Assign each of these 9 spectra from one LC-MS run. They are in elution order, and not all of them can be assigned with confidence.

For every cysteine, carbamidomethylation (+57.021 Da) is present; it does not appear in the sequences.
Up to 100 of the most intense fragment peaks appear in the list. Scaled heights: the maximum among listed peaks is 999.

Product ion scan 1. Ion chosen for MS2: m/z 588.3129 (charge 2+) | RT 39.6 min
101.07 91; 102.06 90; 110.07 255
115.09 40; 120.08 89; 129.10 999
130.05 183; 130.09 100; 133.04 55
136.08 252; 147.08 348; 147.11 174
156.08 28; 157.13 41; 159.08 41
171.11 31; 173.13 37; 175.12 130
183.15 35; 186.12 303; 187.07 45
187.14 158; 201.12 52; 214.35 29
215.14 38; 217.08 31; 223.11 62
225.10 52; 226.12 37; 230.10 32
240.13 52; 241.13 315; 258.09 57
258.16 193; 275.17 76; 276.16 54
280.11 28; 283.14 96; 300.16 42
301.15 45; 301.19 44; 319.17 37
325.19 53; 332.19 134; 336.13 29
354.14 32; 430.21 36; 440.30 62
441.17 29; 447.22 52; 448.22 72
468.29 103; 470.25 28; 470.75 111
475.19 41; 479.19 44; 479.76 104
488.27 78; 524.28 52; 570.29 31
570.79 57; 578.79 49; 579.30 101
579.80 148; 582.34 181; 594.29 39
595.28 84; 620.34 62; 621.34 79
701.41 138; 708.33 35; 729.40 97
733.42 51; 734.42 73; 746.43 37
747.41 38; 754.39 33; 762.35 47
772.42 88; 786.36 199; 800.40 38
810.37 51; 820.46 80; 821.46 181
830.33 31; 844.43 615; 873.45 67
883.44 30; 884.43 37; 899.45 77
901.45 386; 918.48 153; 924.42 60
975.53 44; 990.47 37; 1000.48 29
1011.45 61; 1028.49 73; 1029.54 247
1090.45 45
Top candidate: TRPINFN[+0.9840]GKQ
P(correct): 0.99
Theoretical neutral mass: 1174.6095 Da | From protein: glutathione transferase (DPMN_049494, A0A9D4HM88) | Observed mass: 1174.611 Da
Labelled peaks: 147.08 -> y1, 275.17 -> y2, 332.19 -> y3, 447.22 -> y4, 594.29 -> y5, 708.33 -> y6, 918.48 -> y8, 258.16 -> b2, 468.29 -> b4, 582.34 -> b5, 729.40 -> b6, 844.43 -> b7, 901.45 -> b8, 1029.54 -> b9, 130.05 -> y1-NH3, 241.13 -> b2-NH3, 883.44 -> b8-H2O, 884.43 -> b8-NH3, 440.30 -> a4, 701.41 -> a6, 579.30 -> precursor-H2O^2, 579.80 -> precursor-NH3^2, 301.15 -> int. N[+0.9840]GK, 325.19 -> int. PIN, 448.22 -> int. FN[+0.9840]GK, 101.07 -> Imm-Q, 120.08 -> Imm-F

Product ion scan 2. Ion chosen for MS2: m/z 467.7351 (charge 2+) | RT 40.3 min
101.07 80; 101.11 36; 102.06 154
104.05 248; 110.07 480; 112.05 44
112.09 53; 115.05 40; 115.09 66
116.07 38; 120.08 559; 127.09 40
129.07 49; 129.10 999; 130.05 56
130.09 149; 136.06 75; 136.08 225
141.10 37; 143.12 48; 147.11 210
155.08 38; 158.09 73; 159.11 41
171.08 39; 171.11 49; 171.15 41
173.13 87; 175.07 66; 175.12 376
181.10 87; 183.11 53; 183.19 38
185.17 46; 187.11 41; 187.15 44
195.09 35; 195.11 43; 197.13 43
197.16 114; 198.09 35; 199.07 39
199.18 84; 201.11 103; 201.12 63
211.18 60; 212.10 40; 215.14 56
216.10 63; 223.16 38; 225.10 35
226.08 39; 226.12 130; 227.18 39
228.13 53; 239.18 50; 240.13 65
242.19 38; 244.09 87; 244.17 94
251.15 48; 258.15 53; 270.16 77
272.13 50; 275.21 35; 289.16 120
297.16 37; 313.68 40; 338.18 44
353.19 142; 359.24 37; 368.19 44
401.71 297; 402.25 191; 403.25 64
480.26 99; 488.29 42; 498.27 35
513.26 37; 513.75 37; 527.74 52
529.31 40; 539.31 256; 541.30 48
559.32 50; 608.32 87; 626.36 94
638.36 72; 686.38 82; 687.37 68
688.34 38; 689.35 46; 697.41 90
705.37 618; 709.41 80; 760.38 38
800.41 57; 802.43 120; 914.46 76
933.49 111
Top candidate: MPPQAAYR with an M+1 precursor
P(correct): 0.99
Theoretical neutral mass: 932.4538 Da | From protein: NADH dehydrogenase [ubiquinone] 1 alpha subcomplex subunit 5 (DPMN_179215, A0A9D4EGQ4) | Observed mass: 933.456 Da (M+1 peak)
Labelled peaks: 175.12 -> y1, 338.18 -> y2, 480.26 -> y4, 608.32 -> y5, 705.37 -> y6, 353.19 -> y6^2, 802.43 -> y7, 401.71 -> y7^2, 158.09 -> y1-NH3, 688.34 -> y6-NH3, 201.11 -> a2, 297.16 -> int. PQA, 368.19 -> int. PQAA, 101.07 -> Imm-Q, 104.05 -> Imm-M, 112.09 -> Imm-R-NH3, 136.08 -> Imm-Y, 689.35 -> y6-NH3 13C

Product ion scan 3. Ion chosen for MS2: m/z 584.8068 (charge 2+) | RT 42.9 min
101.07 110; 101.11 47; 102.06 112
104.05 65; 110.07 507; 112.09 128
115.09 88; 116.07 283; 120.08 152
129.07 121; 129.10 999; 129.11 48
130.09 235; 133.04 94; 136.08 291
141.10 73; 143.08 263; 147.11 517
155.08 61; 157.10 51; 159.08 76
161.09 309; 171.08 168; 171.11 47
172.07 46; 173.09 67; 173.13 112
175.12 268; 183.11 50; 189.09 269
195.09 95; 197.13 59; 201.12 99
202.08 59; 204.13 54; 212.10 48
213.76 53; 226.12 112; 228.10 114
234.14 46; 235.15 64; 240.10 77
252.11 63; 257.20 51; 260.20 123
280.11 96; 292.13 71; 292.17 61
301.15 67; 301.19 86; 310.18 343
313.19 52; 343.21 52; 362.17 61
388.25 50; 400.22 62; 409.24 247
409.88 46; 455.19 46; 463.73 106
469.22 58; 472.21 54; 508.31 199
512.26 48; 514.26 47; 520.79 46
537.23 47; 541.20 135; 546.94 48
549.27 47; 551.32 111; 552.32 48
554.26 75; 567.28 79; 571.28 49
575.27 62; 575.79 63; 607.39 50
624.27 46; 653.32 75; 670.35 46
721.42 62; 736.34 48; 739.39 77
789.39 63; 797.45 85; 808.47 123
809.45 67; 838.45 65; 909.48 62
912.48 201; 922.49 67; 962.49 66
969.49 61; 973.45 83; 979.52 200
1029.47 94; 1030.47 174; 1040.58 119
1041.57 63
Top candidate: STGNSNVVVYK with an M+1 precursor
P(correct): 0.99
Theoretical neutral mass: 1166.5932 Da | Observed mass: 1167.599 Da (M+1 peak)
Labelled peaks: 147.11 -> y1, 310.18 -> y2, 409.24 -> y3, 508.31 -> y4, 607.39 -> y5, 721.42 -> y6, 808.47 -> y7, 922.49 -> y8, 979.52 -> y9, 189.09 -> b2, 129.10 -> y1-H2O, 130.09 -> y1-NH3, 292.17 -> y2-H2O, 962.49 -> y9-NH3, 171.08 -> b2-H2O, 228.10 -> b3-H2O, 161.09 -> a2, 575.79 -> precursor-NH3^2, 301.15 -> int. SNV, 313.19 -> int. NVV, 400.22 -> int. SNVV, 101.11 -> Imm-K, 136.08 -> Imm-Y

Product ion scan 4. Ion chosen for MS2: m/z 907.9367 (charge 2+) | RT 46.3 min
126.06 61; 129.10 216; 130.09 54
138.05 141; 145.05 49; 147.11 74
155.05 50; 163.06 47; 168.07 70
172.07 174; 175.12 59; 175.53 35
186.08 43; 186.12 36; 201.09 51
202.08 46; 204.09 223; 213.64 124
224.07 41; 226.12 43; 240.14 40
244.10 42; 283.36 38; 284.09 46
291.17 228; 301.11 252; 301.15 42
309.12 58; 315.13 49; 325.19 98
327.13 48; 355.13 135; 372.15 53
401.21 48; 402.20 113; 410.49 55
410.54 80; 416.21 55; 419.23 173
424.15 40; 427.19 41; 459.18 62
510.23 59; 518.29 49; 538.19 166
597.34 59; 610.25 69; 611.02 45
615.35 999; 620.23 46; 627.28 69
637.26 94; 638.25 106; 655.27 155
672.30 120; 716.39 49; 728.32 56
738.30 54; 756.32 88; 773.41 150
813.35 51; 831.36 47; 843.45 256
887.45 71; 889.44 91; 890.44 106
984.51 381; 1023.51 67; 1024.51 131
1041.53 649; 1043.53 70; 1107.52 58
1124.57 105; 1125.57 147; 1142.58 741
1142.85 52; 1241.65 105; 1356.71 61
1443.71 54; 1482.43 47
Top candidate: GNEASNVTGPNGTPVQGSK with an M+1 precursor
P(correct): 0.90
Lower-ranked matches: GNEASN[+0.9840]VTGPNGTPVQGSK - 0.05
Theoretical neutral mass: 1812.8602 Da | From protein: CSD domain-containing protein (DPMN_129478, A0A9D4K0K4) | Observed mass: 1813.859 Da (M+1 peak)
Labelled peaks for the first candidate: 147.11 -> y1, 291.17 -> y3, 419.23 -> y4, 518.29 -> y5, 615.35 -> y6, 716.39 -> y7, 773.41 -> y8, 887.45 -> y9, 984.51 -> y10, 1041.53 -> y11, 1142.58 -> y12, 1241.65 -> y13, 172.07 -> b2, 301.11 -> b3, 372.15 -> b4, 459.18 -> b5, 672.30 -> b7, 129.10 -> y1-H2O, 130.09 -> y1-NH3, 401.21 -> y4-H2O, 402.20 -> y4-NH3, 597.34 -> y6-H2O, 1023.51 -> y11-H2O, 1024.51 -> y11-NH3, 1124.57 -> y12-H2O, 155.05 -> b2-NH3, 284.09 -> b3-NH3, 355.13 -> b4-NH3, 655.27 -> b7-NH3, 756.32 -> b8-NH3, 201.09 -> int. EA, 202.08 -> int. SN, 301.15 -> int. SNV, 315.13 -> int. NEA, 325.19 -> int. PVQ, 1125.57 -> y12-H2O 13C

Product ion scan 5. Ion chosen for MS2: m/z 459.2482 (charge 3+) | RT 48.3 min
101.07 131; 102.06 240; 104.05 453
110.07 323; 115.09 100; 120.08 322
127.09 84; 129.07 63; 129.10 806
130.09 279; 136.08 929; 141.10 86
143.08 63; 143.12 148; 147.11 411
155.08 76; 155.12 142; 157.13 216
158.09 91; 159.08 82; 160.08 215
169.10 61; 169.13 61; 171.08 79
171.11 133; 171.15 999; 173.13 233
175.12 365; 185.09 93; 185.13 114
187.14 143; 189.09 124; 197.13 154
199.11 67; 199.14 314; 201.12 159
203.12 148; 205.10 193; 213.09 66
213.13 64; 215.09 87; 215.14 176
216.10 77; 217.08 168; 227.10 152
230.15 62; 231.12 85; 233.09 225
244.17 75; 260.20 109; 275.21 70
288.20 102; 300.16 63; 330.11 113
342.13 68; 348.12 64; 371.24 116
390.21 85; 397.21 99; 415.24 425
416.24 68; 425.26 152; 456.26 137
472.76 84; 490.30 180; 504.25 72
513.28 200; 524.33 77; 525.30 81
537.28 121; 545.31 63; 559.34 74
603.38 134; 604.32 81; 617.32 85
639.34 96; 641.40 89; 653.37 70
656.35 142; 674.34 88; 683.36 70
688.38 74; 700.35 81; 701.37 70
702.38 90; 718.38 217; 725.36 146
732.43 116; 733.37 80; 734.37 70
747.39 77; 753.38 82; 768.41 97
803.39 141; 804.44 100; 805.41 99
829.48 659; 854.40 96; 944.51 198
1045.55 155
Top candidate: VVMTDPEINTKK with an M+1 precursor
P(correct): 0.99
Theoretical neutral mass: 1373.7225 Da | Observed mass: 1374.723 Da (M+1 peak)
Labelled peaks: 147.11 -> y1, 275.21 -> y2, 490.30 -> y4, 603.38 -> y5, 732.43 -> y6, 829.48 -> y7, 415.24 -> y7^2, 944.51 -> y8, 472.76 -> y8^2, 1045.55 -> y9, 199.14 -> b2, 129.10 -> y1-H2O, 130.09 -> y1-NH3, 171.15 -> a2, 330.11 -> int. MTD-H2O, 342.13 -> int. DPE, 348.12 -> int. MTD, 102.06 -> Imm-E, 104.05 -> Imm-M

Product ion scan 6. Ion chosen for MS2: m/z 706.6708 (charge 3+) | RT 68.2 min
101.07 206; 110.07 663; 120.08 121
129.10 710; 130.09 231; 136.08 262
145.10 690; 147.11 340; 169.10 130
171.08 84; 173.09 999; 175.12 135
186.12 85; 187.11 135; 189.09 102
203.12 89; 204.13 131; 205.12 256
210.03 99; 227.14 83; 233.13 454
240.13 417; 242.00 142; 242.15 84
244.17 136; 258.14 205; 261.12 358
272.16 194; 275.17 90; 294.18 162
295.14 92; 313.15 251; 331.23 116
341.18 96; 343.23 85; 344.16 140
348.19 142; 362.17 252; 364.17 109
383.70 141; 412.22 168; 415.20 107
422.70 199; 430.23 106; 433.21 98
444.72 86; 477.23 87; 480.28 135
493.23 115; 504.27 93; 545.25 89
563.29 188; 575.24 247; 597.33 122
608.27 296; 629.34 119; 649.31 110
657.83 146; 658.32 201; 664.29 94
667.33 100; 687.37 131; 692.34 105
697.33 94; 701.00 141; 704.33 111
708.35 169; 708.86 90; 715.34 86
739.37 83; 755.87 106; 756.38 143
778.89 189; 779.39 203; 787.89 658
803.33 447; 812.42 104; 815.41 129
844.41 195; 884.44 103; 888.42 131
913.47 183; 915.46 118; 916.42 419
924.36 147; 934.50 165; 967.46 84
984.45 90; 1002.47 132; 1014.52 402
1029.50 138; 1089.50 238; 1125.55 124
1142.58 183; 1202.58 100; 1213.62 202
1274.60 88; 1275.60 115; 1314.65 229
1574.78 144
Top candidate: SVDRDPMLLSGTHVMEGSGK with an M+2 precursor
P(correct): 0.90
Theoretical neutral mass: 2115.0089 Da | From protein: Cation-transporting P-type ATPase N-terminal domain-containing protein (DPMN_121501, A0A9D4JTL6) | Observed mass: 2116.991 Da (M+2 peak)
Labelled peaks: 147.11 -> y1, 204.13 -> y2, 348.19 -> y4, 477.23 -> y5, 608.27 -> y6, 844.41 -> y8, 422.70 -> y8^2, 1002.47 -> y10, 1089.50 -> y11, 545.25 -> y11^2, 1202.58 -> y12, 187.11 -> b2, 129.10 -> y1-H2O, 130.09 -> y1-NH3, 186.12 -> y2-H2O, 984.45 -> y10-H2O, 493.23 -> y10-NH3^2, 715.34 -> y14-NH3^2, 169.10 -> b2-H2O, 110.07 -> Imm-H

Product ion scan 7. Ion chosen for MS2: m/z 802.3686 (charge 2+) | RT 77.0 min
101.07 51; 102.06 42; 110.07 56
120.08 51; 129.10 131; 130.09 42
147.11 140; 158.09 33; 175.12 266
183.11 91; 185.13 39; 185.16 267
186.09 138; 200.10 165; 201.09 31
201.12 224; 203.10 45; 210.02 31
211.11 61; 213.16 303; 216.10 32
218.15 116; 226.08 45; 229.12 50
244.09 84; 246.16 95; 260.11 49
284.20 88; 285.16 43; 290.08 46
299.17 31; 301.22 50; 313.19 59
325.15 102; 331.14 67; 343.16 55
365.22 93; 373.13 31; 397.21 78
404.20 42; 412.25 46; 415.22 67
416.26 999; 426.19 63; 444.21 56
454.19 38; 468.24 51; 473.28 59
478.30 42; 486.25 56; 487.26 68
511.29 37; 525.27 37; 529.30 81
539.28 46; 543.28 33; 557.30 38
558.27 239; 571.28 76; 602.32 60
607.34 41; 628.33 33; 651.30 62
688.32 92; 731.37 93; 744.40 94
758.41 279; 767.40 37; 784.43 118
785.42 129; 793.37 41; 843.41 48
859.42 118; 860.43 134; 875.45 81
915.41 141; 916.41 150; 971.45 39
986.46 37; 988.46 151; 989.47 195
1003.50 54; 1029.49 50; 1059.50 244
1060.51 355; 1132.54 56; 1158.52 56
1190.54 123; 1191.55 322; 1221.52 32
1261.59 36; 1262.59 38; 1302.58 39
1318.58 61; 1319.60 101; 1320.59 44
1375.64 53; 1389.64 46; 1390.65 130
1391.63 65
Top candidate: unassigned
Observed mass: 1602.723 Da

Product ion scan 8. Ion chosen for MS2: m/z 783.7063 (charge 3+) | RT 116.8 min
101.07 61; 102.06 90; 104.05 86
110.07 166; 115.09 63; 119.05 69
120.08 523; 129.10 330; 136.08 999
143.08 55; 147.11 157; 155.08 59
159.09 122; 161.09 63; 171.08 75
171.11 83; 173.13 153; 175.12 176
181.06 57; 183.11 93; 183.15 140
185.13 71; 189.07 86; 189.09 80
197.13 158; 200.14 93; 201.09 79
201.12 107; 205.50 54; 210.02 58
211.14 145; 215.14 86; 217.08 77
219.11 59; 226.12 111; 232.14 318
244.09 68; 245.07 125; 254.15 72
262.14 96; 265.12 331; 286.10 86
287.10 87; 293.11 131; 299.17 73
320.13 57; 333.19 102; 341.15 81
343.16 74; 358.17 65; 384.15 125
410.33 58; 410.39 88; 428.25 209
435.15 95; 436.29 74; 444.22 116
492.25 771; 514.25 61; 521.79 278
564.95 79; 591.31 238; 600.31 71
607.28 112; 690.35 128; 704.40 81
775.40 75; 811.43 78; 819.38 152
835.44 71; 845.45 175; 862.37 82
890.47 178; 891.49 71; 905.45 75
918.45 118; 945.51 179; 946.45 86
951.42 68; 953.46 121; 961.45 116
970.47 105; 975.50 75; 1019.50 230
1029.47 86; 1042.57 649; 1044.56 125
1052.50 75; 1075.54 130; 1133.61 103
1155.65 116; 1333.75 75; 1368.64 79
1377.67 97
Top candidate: YEDNGVGYYMLPPIKYPDGR with an M+2 precursor
P(correct): 0.55
Lower-ranked matches: YEDN[+0.9840]GVGYYMLPPIKYPDGR with an M+1 precursor - 0.30
From protein: FAD dependent oxidoreductase domain-containing protein (DPMN_115864, A0A9D4KN95) | Observed mass: 2348.097 Da (M+2 peak)
Labelled peaks for the first candidate: 175.12 -> y1, 232.14 -> y2, 444.22 -> y4, 607.28 -> y5, 945.51 -> y8, 1042.57 -> y9, 521.79 -> y9^2, 1155.65 -> y10, 970.47 -> y17^2, 293.11 -> b2, 1019.50 -> y18-NH3^2, 265.12 -> a2, 384.15 -> int. GYY, 436.29 -> int. PPIK, 102.06 -> Imm-E, 104.05 -> Imm-M, 136.08 -> Imm-Y

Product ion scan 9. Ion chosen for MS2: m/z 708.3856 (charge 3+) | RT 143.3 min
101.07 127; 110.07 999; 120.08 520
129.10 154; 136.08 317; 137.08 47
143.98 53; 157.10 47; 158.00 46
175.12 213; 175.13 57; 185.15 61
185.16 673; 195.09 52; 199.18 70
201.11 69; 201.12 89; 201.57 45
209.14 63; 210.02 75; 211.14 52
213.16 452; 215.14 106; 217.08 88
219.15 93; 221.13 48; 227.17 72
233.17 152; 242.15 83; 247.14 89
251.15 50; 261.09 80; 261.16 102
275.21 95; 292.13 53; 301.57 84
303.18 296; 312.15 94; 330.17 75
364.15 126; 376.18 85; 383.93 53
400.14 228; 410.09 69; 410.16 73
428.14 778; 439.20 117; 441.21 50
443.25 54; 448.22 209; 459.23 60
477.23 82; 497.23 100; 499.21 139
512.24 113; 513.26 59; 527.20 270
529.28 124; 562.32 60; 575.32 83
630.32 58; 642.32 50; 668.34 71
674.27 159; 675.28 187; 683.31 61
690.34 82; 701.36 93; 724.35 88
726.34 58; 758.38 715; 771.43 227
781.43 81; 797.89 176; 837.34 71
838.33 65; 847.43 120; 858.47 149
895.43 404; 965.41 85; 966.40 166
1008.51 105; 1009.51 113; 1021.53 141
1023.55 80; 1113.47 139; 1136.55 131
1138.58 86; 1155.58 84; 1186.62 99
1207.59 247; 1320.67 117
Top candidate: IVLFDTLLADYSPVNADKK with an M+1 precursor
P(correct): 0.99
Theoretical neutral mass: 2121.1358 Da | Observed mass: 2122.135 Da (M+1 peak)
Labelled peaks: 275.21 -> y2, 575.32 -> y5, 771.43 -> y7, 858.47 -> y8, 1021.53 -> y9, 1136.55 -> y10, 1207.59 -> y11, 1320.67 -> y12, 213.16 -> b2, 129.10 -> y1-H2O, 185.16 -> a2, 312.15 -> int. DTL-H2O, 330.17 -> int. DTL, 364.15 -> int. FDT, 376.18 -> int. LFD, 443.25 -> int. DTLL, 477.23 -> int. LFDT, 497.23 -> int. PVNAD, 120.08 -> Imm-F, 136.08 -> Imm-Y, 137.08 -> Imm-Y 13C

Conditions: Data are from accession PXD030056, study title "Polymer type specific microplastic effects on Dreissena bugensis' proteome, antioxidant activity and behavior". The sample was prepared from Dreissena rostriformis bugensis. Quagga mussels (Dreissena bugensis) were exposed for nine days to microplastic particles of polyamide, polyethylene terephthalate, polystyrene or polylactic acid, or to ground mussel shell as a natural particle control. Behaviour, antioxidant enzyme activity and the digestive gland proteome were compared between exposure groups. Conditions of this sample: material: digestive gland. Proteolysis: trypsin. Mass spectrometer used: Q Exactive HF-X.